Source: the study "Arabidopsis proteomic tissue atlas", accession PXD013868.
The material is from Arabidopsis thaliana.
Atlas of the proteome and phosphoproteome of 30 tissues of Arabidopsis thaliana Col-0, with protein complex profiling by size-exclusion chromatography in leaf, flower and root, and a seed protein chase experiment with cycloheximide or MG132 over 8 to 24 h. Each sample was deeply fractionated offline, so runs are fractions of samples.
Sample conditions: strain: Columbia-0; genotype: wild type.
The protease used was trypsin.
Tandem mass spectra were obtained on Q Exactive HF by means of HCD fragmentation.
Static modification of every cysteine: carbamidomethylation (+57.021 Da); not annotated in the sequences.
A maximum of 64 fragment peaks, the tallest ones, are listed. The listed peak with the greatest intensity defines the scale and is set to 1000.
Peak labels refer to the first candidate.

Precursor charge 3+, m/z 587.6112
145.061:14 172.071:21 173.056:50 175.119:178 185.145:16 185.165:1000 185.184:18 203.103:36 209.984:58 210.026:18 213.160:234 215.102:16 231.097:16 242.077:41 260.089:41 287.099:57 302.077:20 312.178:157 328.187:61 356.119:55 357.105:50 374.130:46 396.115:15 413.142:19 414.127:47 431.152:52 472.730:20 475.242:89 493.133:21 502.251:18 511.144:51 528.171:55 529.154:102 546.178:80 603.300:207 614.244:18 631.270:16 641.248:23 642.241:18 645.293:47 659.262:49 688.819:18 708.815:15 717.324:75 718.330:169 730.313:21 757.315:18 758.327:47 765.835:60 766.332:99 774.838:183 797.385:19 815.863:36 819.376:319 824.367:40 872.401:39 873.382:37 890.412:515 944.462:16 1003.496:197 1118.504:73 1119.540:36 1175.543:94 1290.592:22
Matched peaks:
mz,ion
145.061,GS internal
172.071,NG internal
173.056,DG internal
175.119,y1
185.165,a2
213.160,b2
215.102,VD internal
242.077,DGS-H2O internal
260.089,DGS internal
287.099,NGD internal
312.178,y2
328.187,b3
374.130,DGSN internal
475.242,y3
502.251,y8 2+
603.300,y4
645.293,y11 2+
688.819,y12 2+
708.815,y13-NH3 2+
717.324,y13 2+
718.330,y5
758.327,b8
765.835,y14-H2O 2+
766.332,y14-H2O 2+ isotope
774.838,y14 2+
815.863,y15-NH3 2+
819.376,y6
824.367,y15 2+
872.401,y7-H2O
873.382,y7-NH3
890.412,y7
1003.496,y8
1175.543,y10
Best hit: IVDGSNGDIATDQYHR (99%)
Elemental formula: C73H113N23O28
Calculated mass: 1759.8125 Da
Precursor mass error: -0.4 ppm
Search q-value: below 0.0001
Stretches of unproven order: G7-D8